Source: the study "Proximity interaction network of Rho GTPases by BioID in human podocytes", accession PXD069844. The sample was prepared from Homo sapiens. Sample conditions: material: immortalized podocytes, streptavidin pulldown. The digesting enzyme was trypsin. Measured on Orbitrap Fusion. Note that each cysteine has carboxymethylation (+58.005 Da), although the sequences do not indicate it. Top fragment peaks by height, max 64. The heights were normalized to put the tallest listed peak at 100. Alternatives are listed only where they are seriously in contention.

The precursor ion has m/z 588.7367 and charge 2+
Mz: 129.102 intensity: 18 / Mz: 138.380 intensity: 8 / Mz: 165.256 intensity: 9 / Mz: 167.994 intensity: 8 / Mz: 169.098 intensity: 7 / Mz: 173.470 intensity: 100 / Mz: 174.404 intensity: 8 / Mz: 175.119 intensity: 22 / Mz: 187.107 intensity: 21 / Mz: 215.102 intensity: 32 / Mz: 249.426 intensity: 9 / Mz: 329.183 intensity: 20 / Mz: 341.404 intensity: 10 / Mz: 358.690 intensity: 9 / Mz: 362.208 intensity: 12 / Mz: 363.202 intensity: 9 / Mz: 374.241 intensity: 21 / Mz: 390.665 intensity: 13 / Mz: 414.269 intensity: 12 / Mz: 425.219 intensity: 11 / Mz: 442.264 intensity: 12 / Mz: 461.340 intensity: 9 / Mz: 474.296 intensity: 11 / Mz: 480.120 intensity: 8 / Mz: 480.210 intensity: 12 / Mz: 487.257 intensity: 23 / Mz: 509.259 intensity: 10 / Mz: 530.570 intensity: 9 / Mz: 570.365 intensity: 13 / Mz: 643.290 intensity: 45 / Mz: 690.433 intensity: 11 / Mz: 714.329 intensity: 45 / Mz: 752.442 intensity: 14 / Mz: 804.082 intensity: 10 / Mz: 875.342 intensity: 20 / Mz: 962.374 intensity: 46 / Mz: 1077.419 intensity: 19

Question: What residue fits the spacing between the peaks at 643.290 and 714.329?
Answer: The gap is 71.039, which matches alanine (A), residue mass 71.037.

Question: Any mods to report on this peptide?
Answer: Nope.

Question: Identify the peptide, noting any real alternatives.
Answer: {"VDSCASMYSR": 0.99}

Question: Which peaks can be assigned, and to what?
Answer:
175.119,y1
187.107,a2
215.102,b2
425.219,y3
643.290,y5
714.329,y6
875.342,y7
962.374,y8

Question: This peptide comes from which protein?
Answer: AP-3 complex subunit delta-1 (AP3D1, O14617), residues 1100 to 1109.